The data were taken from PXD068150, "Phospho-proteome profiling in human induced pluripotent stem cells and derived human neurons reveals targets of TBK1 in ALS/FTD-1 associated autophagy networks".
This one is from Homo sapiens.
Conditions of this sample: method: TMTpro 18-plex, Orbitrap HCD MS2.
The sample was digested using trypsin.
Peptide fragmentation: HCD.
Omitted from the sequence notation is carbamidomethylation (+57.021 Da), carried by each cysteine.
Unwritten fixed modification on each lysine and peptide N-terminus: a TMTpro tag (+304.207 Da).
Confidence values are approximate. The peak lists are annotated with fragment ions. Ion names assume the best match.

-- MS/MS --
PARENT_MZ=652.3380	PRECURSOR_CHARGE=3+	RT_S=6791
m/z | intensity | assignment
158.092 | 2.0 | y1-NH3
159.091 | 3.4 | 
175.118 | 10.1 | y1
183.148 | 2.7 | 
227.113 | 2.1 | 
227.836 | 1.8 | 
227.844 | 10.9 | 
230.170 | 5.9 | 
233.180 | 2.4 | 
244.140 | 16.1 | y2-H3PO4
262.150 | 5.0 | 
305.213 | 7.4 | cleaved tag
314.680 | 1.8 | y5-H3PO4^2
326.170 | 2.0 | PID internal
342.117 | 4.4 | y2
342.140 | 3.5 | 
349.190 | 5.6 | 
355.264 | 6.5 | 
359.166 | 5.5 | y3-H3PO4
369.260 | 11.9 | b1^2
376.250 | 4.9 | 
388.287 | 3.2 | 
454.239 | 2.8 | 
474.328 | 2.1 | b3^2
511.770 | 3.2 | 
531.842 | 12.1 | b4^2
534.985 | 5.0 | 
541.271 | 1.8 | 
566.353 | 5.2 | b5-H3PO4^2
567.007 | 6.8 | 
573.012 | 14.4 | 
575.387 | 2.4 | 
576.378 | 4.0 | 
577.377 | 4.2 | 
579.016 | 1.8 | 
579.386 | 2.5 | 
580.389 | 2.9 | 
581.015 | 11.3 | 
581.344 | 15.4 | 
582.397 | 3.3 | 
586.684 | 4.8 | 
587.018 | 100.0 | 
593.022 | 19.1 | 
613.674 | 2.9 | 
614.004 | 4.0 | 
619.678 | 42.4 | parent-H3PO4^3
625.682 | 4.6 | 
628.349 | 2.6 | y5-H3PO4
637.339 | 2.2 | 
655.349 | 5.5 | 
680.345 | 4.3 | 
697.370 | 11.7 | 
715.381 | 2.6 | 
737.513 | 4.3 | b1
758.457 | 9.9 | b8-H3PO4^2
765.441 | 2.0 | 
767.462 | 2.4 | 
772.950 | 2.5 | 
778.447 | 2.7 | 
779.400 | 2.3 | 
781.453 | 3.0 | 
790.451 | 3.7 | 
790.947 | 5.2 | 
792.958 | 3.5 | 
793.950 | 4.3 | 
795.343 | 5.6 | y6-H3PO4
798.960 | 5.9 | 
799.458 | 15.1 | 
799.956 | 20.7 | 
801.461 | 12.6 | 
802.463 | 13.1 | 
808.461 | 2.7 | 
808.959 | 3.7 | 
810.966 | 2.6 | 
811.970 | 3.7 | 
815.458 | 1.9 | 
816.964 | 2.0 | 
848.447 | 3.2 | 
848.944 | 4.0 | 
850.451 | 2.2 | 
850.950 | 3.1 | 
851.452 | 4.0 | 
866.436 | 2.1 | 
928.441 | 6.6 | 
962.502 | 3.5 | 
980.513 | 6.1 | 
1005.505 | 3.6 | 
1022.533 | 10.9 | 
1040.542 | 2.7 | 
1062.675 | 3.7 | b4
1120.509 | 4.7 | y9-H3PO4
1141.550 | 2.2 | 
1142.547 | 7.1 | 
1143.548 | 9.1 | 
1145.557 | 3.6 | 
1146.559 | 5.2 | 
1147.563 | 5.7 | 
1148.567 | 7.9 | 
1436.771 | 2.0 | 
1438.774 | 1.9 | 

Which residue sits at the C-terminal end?
Arginine, i.e. R.

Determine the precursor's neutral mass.
The value is 1953.992 Da, the product of (m/z − 1.00728) and 3.

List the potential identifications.
1. KPIDS[Phospho]LRDS[Phospho]R (0.99)

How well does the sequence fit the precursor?
Error -0.7 ppm vs. calculated m/z 652.3385.